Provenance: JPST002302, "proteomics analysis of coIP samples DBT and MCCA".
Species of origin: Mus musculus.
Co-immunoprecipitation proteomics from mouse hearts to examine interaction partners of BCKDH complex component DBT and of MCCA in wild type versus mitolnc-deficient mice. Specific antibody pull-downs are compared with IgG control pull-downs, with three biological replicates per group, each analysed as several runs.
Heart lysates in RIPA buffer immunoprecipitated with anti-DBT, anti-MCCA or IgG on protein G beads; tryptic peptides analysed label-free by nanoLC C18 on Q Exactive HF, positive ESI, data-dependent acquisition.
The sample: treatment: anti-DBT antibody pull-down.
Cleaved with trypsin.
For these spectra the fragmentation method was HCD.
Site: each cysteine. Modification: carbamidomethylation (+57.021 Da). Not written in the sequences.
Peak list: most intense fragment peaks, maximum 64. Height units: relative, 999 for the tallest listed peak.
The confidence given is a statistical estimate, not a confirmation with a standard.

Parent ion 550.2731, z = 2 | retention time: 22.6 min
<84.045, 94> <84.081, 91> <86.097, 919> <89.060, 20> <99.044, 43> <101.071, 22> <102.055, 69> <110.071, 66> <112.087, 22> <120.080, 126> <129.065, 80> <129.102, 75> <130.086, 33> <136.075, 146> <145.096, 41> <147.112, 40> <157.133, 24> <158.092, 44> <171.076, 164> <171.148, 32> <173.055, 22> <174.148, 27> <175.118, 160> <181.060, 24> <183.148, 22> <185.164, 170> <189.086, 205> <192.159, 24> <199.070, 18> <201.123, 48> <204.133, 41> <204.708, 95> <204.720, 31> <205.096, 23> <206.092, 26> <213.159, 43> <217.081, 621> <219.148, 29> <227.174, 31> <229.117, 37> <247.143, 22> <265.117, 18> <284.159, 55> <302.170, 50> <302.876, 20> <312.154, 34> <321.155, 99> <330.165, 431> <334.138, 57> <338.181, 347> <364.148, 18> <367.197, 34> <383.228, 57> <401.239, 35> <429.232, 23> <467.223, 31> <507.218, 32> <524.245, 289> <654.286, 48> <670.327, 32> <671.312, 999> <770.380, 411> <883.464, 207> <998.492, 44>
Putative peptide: TDLVFGQ[Deamidated]YR (prob. 0.99)
Chemical formula: C50H74N12O16; Backbone bonds with an ion: 8 of 8; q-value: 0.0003; Species: Mus musculus; Observed mass: 1098.532 Da
Marked peaks: y1 175.118 | y2 338.181 | y3 467.223 | y4 524.245 | y5 671.312 | y6 770.380 | y7 883.464 | y8 998.492 | b2 217.081 | b3 330.165 | b4 429.232 | y1-NH3 158.092 | y2-NH3 321.155 | y4-NH3 507.218 | y5-NH3 654.286 | b2-H2O 199.070 | b3-H2O 312.154 | a2 189.086 | a3 302.170 | a4 401.239 | int(LV-CO) 185.164 | int(DL-CO) 201.123 | int(FG) 205.096 | int(LV) 213.159 | int(VF-CO) 219.148 | int(DL) 229.117 | int(VF) 247.143 | int(FGQ[Deamidated]) 334.138 | imm. L/I 86.097 | imm. R-NH3 112.087 | imm. F 120.080 | imm. Y 136.075